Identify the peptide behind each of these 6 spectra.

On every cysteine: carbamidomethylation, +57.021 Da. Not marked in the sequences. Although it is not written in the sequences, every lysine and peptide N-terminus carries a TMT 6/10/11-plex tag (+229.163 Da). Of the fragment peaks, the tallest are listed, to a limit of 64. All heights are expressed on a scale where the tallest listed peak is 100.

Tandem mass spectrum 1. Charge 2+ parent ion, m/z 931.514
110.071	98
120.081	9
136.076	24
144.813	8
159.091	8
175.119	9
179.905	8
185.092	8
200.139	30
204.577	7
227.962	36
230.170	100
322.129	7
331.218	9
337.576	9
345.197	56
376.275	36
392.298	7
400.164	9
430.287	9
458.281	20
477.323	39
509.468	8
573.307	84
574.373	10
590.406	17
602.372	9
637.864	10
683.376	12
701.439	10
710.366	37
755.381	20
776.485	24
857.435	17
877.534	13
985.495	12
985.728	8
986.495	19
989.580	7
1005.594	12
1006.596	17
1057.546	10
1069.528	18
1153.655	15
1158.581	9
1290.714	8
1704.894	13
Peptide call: DLDHFQTWLTK
P(correct): 0.99
PTMs: only the fixed ones | Intensity explained: 62% | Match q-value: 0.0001 | Source protein: Spectrin beta chain (beta-Spec, Q00963) | Observed mass: 1861.013 Da | Stretches of unproven order: none
Fragment matches: {"110.071": "imm(H)", "120.081": "imm(F)", "159.091": "imm(W)", "230.170": "cleaved tag", "345.197": "b1", "376.275": "y1", "400.164": "internal-DHF", "430.287": "a2", "458.281": "b2", "477.323": "y2", "573.307": "b3", "590.406": "y3", "710.366": "b4", "776.485": "y4", "857.435": "b5", "877.534": "y5", "985.495": "b6", "1005.594": "y6"}

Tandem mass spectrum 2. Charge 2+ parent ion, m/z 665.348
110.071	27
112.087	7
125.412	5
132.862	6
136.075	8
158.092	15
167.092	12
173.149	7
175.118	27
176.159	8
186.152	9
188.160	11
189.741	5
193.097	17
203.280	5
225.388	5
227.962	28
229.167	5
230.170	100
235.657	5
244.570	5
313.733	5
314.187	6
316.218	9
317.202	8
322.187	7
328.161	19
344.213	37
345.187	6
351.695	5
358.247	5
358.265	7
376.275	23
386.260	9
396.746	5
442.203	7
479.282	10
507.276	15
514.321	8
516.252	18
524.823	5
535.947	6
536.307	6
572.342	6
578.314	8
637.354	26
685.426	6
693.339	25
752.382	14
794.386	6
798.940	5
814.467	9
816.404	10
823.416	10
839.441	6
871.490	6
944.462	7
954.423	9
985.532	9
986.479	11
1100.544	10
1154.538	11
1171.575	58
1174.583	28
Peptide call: NYADTCK
P(correct): 0.99
PTMs: only the fixed ones | Intensity explained: 39% | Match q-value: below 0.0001 | Source protein: Tissue inhibitor of metalloproteinase (Timp, Q9VH14) | Observed mass: 1328.681 Da | Stretches of unproven order: none
Fragment matches: {"136.075": "imm(Y)", "230.170": "cleaved tag", "316.218": "a1", "344.213": "b1", "358.265": "y1-18", "376.275": "y1", "479.282": "a2", "507.276": "b2", "536.307": "y2", "578.314": "b3", "637.354": "y3", "693.339": "b4", "752.382": "y4", "794.386": "b5", "823.416": "y5", "954.423": "b6", "986.479": "y6"}

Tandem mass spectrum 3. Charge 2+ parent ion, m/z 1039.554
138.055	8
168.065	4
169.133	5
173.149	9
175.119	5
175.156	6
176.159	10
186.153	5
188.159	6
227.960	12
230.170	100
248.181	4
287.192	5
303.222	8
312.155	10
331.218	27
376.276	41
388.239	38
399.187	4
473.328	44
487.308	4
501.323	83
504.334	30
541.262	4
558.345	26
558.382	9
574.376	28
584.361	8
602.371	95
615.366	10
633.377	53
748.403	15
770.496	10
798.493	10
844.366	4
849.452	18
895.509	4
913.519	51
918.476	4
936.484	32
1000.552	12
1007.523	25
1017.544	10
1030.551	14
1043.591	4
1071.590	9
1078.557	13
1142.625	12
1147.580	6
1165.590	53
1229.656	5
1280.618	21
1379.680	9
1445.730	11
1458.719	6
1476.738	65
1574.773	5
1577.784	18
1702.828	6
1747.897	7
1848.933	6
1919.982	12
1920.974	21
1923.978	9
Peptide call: TGLTPVDSAASTDEQK
P(correct): 0.99
PTMs: only the fixed ones | Intensity explained: 86% | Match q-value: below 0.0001 | Source protein: GH11341p (Rpn5, Q9V3Z4) | Observed mass: 2077.093 Da | Stretches of unproven order: none
Fragment matches: {"230.170": "cleaved tag", "303.222": "a1", "312.155": "internal-PVD", "331.218": "b1", "376.276": "y1", "388.239": "b2", "399.187": "internal-PVDS", "473.328": "a3", "487.308": "y2-17", "501.323": "b3", "504.334": "y2", "541.262": "internal-PVDSAA", "574.376": "a4", "584.361": "b4-18", "602.371": "b4", "615.366": "y3-18", "633.377": "y3", "748.403": "y4", "770.496": "a6", "798.493": "b6", "849.452": "y5", "895.509": "b7-18", "913.519": "b7", "918.476": "y6-18", "936.484": "y6", "1000.552": "b8", "1007.523": "y7", "1030.551": "precursor-18^2", "1043.591": "a9", "1071.590": "b9", "1078.557": "y8", "1142.625": "b10", "1147.580": "y9-18", "1165.590": "y9", "1229.656": "b11", "1280.618": "y10", "1379.680": "y11", "1445.730": "b13", "1458.719": "y12-18", "1476.738": "y12", "1574.773": "b14", "1577.784": "y13", "1702.828": "b15", "1747.897": "y15"}

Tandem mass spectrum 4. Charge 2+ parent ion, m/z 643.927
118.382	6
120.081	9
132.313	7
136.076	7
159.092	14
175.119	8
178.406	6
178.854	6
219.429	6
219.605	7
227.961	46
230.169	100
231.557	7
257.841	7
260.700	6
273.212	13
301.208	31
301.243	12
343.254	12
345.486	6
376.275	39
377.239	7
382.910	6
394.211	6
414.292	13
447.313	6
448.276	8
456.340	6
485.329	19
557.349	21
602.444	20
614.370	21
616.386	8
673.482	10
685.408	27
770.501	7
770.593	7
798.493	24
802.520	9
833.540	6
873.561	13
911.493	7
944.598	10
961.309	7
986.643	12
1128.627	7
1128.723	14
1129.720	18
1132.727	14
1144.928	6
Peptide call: ALAEALLK
P(correct): 0.99
PTMs: only the fixed ones | Intensity explained: 51% | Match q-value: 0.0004 | Source protein: ATP-dependent zinc metalloprotease YME1L (YME1L, F3YDF1) | Observed mass: 1285.839 Da | Stretches of unproven order: none
Fragment matches: {"230.169": "cleaved tag", "273.212": "a1", "301.208": "b1", "376.275": "y1", "414.292": "b2", "485.329": "b3", "602.444": "y3", "614.370": "b4", "673.482": "y4", "685.408": "b5", "770.501": "a6", "798.493": "b6", "802.520": "y5", "873.561": "y6", "986.643": "y7"}

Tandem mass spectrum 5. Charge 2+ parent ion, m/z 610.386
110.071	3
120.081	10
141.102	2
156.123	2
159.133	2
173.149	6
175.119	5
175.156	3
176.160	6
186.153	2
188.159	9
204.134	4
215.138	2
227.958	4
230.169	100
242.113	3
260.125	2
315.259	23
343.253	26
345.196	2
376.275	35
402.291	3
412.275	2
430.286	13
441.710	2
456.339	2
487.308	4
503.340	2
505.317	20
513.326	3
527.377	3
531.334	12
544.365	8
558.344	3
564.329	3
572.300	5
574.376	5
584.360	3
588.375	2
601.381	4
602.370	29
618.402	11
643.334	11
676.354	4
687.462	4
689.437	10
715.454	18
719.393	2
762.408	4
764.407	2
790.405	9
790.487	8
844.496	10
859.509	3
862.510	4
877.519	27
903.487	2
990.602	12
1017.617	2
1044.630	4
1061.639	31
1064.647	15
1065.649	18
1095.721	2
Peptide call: LSTAIEK
P(correct): 0.99
PTMs: only the fixed ones | Intensity explained: 64% | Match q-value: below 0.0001 | Source protein: Cullin-associated NEDD8-dissociated protein 1 (Cand1, Q9VKY2) | Observed mass: 1218.757 Da | Stretches of unproven order: none
Fragment matches: {"230.169": "cleaved tag", "242.113": "internal-STA-18", "260.125": "internal-STA", "315.259": "a1", "343.253": "b1", "376.275": "y1", "402.291": "a2", "412.275": "b2-18", "430.286": "b2", "487.308": "y2-18", "503.340": "a3", "505.317": "y2", "513.326": "b3-18", "531.334": "b3", "574.376": "a4", "584.360": "b4-18", "601.381": "precursor-18^2", "602.370": "b4", "618.402": "y3", "687.462": "a5", "689.437": "y4", "715.454": "b5", "790.487": "y5", "844.496": "b6", "859.509": "y6-18", "877.519": "y6"}

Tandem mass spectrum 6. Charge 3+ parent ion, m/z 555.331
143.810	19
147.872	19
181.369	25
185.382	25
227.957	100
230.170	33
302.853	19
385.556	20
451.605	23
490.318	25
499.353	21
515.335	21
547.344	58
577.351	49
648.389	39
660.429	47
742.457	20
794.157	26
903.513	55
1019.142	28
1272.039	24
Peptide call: FGLLAGDLASNK
P(correct): 0.99
PTMs: only the fixed ones | Intensity explained: 44% | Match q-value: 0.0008 | Source protein: Myosin heavy chain-like, isoform B (Mhcl, Q8INC3) | Observed mass: 1662.971 Da | Stretches of unproven order: F1-L3, A5-D7, N11-K12
Fragment matches: {"230.170": "cleaved tag", "490.318": "y2", "547.344": "b3", "577.351": "y3", "648.389": "y4", "660.429": "b4", "903.513": "b7"}

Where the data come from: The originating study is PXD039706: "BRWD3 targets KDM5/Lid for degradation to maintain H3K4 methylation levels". The sample is from Drosophila melanogaster. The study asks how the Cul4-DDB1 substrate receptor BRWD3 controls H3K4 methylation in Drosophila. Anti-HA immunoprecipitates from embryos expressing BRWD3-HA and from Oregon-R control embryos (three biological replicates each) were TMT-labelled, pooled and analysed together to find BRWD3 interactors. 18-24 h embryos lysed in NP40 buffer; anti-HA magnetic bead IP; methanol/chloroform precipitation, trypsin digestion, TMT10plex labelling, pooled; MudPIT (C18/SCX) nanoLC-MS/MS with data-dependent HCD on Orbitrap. Conditions of this sample: material: embryos; time: 18-24 h after egg laying; extract: anti-HA immunoprecipitation; mixed conditions: BRWD3-HA IP and Oregon-R control IP, 3 replicates each. Protein cleavage by trypsin. Peptides were fragmented with HCD and the spectra were recorded on Orbitrap Fusion.